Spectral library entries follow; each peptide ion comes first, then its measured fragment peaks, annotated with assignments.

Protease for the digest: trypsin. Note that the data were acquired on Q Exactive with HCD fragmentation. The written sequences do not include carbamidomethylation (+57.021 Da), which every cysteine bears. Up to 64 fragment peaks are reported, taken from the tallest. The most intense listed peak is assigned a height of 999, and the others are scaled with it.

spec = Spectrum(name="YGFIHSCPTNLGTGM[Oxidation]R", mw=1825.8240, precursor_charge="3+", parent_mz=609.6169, ms2=[(129.1023,105),(136.0759,999,"immonium Y"),(147.0441,50),(158.0926,67,"y1-NH3"),(171.1131,129,"LG internal"),(175.1193,178,"y1"),(181.0971,110,"PT-H2O internal"),(193.0973,64,"a2"),(199.1081,49,"PT internal"),(200.1394,83),(201.0871,34),(221.0923,139,"b2"),(225.0985,94,"HS internal"),(246.0982,36),(248.0702,37,"SC internal"),(251.1506,70,"IH internal"),(298.1515,48),(313.1499,40,"PTN internal"),(315.1780,64,"y3-CH4SO"),(323.1394,40),(355.0701,72),(367.1179,41,"HSC-H2O internal"),(368.1607,106,"b3"),(379.1760,71,"y3"),(385.1287,48,"HSC internal"),(416.2250,180,"y4-CH4SO"),(433.1885,34,"b7^2"),(446.2224,55),(455.2383,134,"GFIH internal"),(473.2139,47),(473.2473,831,"y5-CH4SO"),(480.2227,97,"y4"),(496.2387,44),(519.2354,34,"y5-H2O"),(537.2457,423,"y5"),(542.2721,62),(568.3176,48),(586.3316,262,"y6-CH4SO"),(590.3084,63,"a5"),(618.3051,135,"b5"),(632.7955,46),(641.7999,42),(650.3288,101,"y6"),(674.3074,46,"b12^2"),(683.3473,61),(684.2916,40),(700.3743,223,"y7-CH4SO"),(702.3019,99),(705.3356,67,"b6"),(764.3718,85,"y7"),(774.3556,34),(801.4190,71,"y8-CH4SO"),(837.3724,56,"a7"),(847.3552,77,"b7-H2O"),(865.3621,151,"b7"),(880.4655,49),(881.4482,56),(882.3865,36),(898.4709,68,"y9-CH4SO"),(1045.4612,41,"b9-H2O"),(1063.4688,37,"b9"),(1128.5182,40),(1145.5370,72,"y11-CH4SO"),(1178.5115,67)])
ID confidence: 95%